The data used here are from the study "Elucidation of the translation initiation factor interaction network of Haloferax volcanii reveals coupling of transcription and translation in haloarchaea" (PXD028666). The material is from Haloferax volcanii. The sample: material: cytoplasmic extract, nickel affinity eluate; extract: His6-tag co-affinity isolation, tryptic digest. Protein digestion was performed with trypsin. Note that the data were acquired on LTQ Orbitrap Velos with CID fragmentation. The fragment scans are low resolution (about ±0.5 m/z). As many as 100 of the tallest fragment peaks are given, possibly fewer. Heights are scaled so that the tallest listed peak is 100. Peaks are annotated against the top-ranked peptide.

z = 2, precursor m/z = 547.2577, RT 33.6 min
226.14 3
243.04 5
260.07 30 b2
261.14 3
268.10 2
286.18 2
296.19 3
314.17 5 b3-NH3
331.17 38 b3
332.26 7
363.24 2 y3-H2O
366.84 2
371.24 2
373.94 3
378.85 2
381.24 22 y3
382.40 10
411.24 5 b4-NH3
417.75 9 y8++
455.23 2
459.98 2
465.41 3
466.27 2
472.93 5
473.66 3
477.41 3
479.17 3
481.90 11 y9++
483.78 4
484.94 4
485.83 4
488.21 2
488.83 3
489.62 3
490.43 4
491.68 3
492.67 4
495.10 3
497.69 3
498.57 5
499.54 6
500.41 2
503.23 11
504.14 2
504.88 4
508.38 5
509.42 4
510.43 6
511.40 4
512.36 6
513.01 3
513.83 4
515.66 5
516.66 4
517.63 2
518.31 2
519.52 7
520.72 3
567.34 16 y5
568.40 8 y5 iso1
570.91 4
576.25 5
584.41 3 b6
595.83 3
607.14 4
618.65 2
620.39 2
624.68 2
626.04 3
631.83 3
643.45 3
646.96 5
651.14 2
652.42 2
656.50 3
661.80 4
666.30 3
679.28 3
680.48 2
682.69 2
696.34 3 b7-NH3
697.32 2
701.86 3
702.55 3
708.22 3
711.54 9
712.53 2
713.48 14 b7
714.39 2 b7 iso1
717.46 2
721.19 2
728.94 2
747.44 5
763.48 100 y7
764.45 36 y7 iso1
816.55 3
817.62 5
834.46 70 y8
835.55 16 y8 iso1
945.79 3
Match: MQAPVGEPQH
How sure: confident
Elemental formula: C46H72N14O15S | Mass error: -1.3 ppm | Share of listed intensity explained: 57% | Bond coverage: 6 of 9 | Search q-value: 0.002 | Cleavage: one end was not made by the enzyme